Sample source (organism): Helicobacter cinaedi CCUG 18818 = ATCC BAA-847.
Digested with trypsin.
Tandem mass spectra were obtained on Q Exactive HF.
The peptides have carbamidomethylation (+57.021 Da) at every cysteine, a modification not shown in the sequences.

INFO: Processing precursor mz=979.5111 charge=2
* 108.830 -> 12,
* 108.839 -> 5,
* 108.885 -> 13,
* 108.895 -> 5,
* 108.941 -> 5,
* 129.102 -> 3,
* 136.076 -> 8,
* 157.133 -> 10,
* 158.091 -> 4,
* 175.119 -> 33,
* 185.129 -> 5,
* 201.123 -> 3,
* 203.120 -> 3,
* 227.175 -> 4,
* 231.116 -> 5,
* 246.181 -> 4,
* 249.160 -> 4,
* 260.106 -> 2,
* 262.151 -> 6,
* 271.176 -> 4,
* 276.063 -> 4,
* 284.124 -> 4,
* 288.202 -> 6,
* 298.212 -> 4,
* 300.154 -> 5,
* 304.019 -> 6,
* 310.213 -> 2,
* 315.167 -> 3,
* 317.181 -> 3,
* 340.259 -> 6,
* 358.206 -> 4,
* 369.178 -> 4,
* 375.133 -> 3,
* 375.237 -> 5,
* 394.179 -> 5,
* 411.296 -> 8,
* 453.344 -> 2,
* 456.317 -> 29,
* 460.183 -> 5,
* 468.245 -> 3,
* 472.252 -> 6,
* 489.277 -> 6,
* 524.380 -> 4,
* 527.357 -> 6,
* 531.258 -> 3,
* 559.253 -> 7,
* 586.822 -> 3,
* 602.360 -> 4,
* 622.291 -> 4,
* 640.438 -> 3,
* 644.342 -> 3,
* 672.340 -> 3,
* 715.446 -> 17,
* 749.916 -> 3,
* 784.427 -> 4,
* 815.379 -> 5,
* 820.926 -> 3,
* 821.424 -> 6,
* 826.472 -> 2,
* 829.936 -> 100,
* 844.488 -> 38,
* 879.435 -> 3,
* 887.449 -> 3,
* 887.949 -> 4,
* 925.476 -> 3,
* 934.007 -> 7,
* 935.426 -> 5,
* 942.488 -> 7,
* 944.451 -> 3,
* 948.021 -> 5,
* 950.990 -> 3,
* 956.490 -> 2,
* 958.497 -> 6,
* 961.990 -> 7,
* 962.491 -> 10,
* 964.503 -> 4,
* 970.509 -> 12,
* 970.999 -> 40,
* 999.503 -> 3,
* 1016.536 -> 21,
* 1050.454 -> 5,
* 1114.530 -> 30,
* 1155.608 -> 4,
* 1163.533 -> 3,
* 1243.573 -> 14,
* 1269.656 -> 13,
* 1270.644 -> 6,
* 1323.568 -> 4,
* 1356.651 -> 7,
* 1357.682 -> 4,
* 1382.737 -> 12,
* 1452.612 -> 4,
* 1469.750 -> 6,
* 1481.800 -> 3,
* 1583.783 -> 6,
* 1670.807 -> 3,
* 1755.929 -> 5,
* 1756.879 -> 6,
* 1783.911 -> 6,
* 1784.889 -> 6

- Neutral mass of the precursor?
  Evaluating 2 × (m/z − 1.00728) gives 1957.008 Da.

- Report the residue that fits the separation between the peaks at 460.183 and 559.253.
  The separation is 99.070, consistent with valine (V) at residue mass 99.068.

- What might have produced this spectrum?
  AIDCVLNRGDELLNSLR
Assignment confidence: 99%

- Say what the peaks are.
  a2 157.133, y1-17 158.091, y1 175.119, b2 185.129, internal SL 201.123, internal LL 227.175, internal CV 260.106, y2-17 271.176, internal DC 276.063, y2 288.202, b3 300.154, internal LNS 315.167, y3-17 358.206, internal DCV 375.133, y3 375.237, b4 460.183, y4-17 472.252, y4 489.277, a5 531.258, b5 559.253, y10(2+) 586.822, y5 602.360, b11(2+) 622.291, a6 644.342, b6 672.340, y6 715.446, y13(2+) 749.916, y14-18(2+) 820.926, y14-17(2+) 821.424, y7-18 826.472, y14(2+) 829.936, y7 844.488, y15(2+) 887.449, y15(2+)+i 887.949, b8 942.488, precursor-18(2+) 970.509, precursor-17(2+) 970.999, b9 999.503, y9 1016.536, b10 1114.530, y10-17 1155.608, b11 1243.573, y11-17 1269.656, b12 1356.651, y12-17 1382.737, b13 1469.750, y13-17 1481.800, b14 1583.783, b15 1670.807, y15-17 1756.879, b16 1783.911
Probable second peptide in the scan: MVYIECIDAQEVMDSR (2+), giving b2 231.116, y2 262.151, b3 394.179, y8 935.426, y9 1050.454, y10 1163.533, y11 1323.568, y12 1452.612